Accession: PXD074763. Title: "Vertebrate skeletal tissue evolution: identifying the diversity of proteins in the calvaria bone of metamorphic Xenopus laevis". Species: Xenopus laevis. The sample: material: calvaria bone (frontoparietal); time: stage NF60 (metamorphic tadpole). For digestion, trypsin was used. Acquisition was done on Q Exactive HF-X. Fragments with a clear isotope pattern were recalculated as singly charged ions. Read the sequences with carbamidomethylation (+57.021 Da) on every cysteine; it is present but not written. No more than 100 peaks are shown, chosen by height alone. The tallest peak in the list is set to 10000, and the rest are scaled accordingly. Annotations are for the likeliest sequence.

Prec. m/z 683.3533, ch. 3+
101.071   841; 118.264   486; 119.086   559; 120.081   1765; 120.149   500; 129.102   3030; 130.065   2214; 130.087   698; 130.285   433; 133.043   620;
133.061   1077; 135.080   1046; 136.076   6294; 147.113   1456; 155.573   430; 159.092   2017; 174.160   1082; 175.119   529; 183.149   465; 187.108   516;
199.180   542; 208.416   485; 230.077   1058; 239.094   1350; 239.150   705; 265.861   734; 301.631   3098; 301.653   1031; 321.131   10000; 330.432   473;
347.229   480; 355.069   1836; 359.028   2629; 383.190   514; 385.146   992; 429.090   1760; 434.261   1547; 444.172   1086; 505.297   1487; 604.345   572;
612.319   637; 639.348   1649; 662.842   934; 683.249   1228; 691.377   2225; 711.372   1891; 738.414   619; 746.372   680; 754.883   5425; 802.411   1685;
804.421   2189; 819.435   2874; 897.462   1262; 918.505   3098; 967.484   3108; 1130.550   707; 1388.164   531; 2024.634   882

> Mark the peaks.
{"147.113": "y1 +K", "347.229": "y3 +SL", "434.261": "y4 +S", "505.297": "y5 +A", "691.377": "y6 +W", "819.435": "y7 +Q", "918.505": "y8 +V", "639.348": "b6", "738.414": "b7 +V", "967.484": "b9 +ND", "1130.550": "b10 +Y", "129.102": "y1-H2O", "130.087": "y1-NH3", "802.411": "y7-NH3", "239.150": "b2-H2O", "120.081": "b2-H2O++", "383.190": "PVAD internal", "444.172": "DVND internal", "101.071": "imm(Q)", "136.076": "imm(Y)", "159.092": "imm(W)"}

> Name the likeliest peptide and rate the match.
KQPVADVNDYVQWASSLK (99%)